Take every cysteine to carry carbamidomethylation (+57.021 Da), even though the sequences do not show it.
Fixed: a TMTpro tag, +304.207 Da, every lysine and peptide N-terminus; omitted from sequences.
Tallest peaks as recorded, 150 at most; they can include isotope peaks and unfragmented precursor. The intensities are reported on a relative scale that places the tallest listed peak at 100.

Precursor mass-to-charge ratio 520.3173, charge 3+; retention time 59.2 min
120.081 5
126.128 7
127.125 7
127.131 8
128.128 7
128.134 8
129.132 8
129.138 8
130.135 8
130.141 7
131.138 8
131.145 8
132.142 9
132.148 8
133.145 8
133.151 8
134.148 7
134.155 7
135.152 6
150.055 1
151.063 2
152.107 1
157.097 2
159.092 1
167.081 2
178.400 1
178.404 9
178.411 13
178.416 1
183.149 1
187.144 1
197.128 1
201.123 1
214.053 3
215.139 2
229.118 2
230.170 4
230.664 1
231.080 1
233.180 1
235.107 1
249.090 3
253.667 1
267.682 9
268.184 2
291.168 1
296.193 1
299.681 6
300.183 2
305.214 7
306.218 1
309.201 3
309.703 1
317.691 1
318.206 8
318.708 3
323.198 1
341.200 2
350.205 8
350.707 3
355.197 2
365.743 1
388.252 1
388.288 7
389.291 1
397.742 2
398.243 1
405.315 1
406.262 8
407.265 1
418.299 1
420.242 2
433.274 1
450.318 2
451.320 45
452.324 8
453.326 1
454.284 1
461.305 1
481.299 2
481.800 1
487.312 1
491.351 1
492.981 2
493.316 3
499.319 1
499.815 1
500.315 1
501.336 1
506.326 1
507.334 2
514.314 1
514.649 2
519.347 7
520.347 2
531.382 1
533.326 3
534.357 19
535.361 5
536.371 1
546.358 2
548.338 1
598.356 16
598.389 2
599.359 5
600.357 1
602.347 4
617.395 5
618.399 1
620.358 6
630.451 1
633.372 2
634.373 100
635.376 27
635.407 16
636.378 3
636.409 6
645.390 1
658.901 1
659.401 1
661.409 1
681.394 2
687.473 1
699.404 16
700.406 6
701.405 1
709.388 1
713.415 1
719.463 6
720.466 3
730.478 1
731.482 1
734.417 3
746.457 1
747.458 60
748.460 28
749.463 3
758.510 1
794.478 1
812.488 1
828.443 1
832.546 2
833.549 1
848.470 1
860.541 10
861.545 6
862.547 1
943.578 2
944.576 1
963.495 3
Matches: {"TLDLLTM(+15.99)K": "very strong, 99%"}
PTMs: oxidation on M7
Bond coverage: 6 of 7
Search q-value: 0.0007
From protein: Septin-10 (SEPTIN10, Q9P0V9)
Position in protein: 188-195
What each peak is: 126.128: reporter ion, 127.125: reporter ion, 127.131: reporter ion, 128.128: reporter ion, 128.134: reporter ion, 129.132: reporter ion, 129.138: reporter ion, 130.135: reporter ion, 130.141: reporter ion, 131.138: reporter ion, 131.145: reporter ion, 132.142: reporter ion, 132.148: reporter ion, 133.145: reporter ion, 133.151: reporter ion, 134.148: reporter ion, 134.155: reporter ion, 135.152: reporter ion, 187.144: int LT-CO, 197.128: int LT-H2O, 201.123: int LD-CO, 215.139: int LT, 229.118: int LD, 231.080: int TM(+15.99)-H2O, 249.090: int TM(+15.99), 267.682: y2-CH4SO++, 268.184: y2-CH4SO++ isotope, 291.168: y2-NH3++, 299.681: y2++, 300.183: y2++ isotope, 305.214: intact tag, 306.218: intact tag isotope, 318.206: y3-CH4SO++, 318.708: y3-CH4SO++ isotope, 341.200: y3-H2O++, 350.205: y3++, 350.707: y3++ isotope, 397.742: y4-H2O++, 398.243: y4-H2O++ isotope, 406.262: b1, 407.265: b1 isotope, 451.320: y1, 452.324: y1 isotope, 453.326: y1 2nd isotope, 454.284: y5-H2O++, 491.351: a2, 501.336: b2-H2O, 514.314: precursor-H2O+++, 534.357: y2-CH4SO, 535.361: y2-CH4SO isotope, 598.356: y2, 599.359: y2 isotope, 600.357: y2 2nd isotope, 634.373: b3, 635.376: b3 isotope, 635.407: y3-CH4SO, 636.378: b3 2nd isotope, 636.409: y3-CH4SO isotope, 681.394: y3-H2O, 699.404: y3, 700.406: y3 isotope, 701.405: y3 2nd isotope, 719.463: a4, 720.466: a4 isotope, 747.458: b4, 748.460: b4 isotope, 749.463: b4 2nd isotope, 794.478: y4-H2O, 812.488: y4, 832.546: a5, 833.549: a5 isotope, 860.541: b5, 861.545: b5 isotope, 862.547: b5 2nd isotope, 943.578: b6-H2O, 944.576: b6-H2O isotope

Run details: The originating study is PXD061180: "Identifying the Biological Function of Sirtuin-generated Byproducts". The sample was taken from Homo sapiens. Protein digestion was performed with trypsin. Mass spectrometer Orbitrap Fusion Lumos, fragmentation HCD.